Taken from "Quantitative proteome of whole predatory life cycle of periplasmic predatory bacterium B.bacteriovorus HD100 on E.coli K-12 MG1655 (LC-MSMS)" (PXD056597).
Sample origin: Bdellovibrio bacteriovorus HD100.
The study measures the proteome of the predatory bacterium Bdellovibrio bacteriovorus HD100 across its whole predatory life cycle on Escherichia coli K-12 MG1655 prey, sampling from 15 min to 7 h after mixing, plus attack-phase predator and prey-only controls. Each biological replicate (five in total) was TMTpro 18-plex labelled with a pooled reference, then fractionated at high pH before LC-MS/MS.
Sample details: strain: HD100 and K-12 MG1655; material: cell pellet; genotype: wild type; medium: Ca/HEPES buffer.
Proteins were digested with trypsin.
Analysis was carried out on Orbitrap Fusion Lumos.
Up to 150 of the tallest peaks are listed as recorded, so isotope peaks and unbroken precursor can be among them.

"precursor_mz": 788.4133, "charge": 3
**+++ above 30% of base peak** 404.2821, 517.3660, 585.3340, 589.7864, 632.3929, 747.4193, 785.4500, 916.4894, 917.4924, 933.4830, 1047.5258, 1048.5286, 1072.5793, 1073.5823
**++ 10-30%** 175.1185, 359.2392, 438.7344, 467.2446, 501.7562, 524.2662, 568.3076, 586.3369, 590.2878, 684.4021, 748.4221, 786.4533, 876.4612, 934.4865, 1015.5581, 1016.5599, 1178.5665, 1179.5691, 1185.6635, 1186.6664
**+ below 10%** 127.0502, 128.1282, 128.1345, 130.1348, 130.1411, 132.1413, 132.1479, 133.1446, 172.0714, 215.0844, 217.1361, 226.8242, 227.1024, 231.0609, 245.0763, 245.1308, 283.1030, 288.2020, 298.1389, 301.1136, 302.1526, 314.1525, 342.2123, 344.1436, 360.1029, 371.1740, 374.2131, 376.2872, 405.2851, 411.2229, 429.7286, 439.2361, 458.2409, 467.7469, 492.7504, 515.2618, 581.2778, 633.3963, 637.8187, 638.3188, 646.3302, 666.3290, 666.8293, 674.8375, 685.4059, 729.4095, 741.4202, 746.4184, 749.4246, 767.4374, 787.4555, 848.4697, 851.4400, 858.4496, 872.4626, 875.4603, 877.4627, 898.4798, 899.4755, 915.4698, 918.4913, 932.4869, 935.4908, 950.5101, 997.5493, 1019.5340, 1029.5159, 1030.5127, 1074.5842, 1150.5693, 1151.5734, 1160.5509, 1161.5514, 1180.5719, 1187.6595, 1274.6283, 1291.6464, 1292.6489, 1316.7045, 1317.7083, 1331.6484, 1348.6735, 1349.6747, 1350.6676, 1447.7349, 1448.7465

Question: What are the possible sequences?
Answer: [+304.2071]-VIDDEGNMLGVMTVPEALR
Estimated probability: 0.99
Other candidates: none

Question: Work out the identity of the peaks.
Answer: 175.12 (y1), 288.20 (y2), 359.24 (y3), 585.33 (y5), 684.40 (y6), 785.45 (y7), 916.49 (y8), 1015.56 (y9), 1072.58 (y10), 1185.66 (y11), 1316.70 (y12), 404.28 (b1), 517.37 (b2), 632.39 (b3), 747.42 (b4), 876.46 (b5), 933.48 (b6), 1047.53 (b7), 1178.57 (b8), 1291.65 (b9), 1348.67 (b10), 1447.73 (b11), 342.21 (y3-NH3), 568.31 (y5-NH3), 767.44 (y7-H2O), 898.48 (y8-H2O), 997.55 (y9-H2O), 729.41 (b4-H2O), 858.45 (b5-H2O), 915.47 (b6-H2O), 1029.52 (b7-H2O), 1160.55 (b8-H2O), 1274.63 (b9-NH3), 1331.65 (b10-NH3), 376.29 (a1), 848.47 (a5), 1019.53 (a7), 1150.57 (a8), 172.07 (internal GN), 217.14 (internal ML-CO), 227.10 (internal PE), 231.06 (internal DD), 245.08 (internal DE), 245.13 (internal ML), 283.10 (internal EGN-H2O), 298.14 (internal PEA), 301.11 (internal EGN), 302.15 (internal MLG), 344.14 (internal IDD), 360.10 (internal DDE), 411.22 (internal PEAL), 128.13 (reporter), 128.13 (reporter), 130.13 (reporter), 130.14 (reporter), 132.14 (reporter), 132.15 (reporter), 133.14 (reporter), 405.29 (b1 isotope), 586.34 (y5 isotope), 633.40 (b3 isotope), 685.41 (y6 isotope), 748.42 (b4 isotope), 749.42 (b4 2nd isotope), 786.45 (y7 isotope), 787.46 (y7 2nd isotope), 877.46 (b5 isotope), 899.48 (y8-H2O isotope), 917.49 (y8 isotope), 918.49 (y8 2nd isotope), 934.49 (b6 isotope), 935.49 (b6 2nd isotope), 1016.56 (y9 isotope), 1030.51 (b7-H2O isotope), 1048.53 (b7 isotope), 1073.58 (y10 isotope), 1074.58 (y10 2nd isotope), 1151.57 (a8 isotope), 1161.55 (b8-H2O isotope), 1179.57 (b8 isotope), 1180.57 (b8 2nd isotope), 1186.67 (y11 isotope), 1187.66 (y11 2nd isotope), 1292.65 (b9 isotope), 1317.71 (y12 isotope), 1349.67 (b10 isotope), 1350.67 (b10 2nd isotope), 1448.75 (b11 isotope)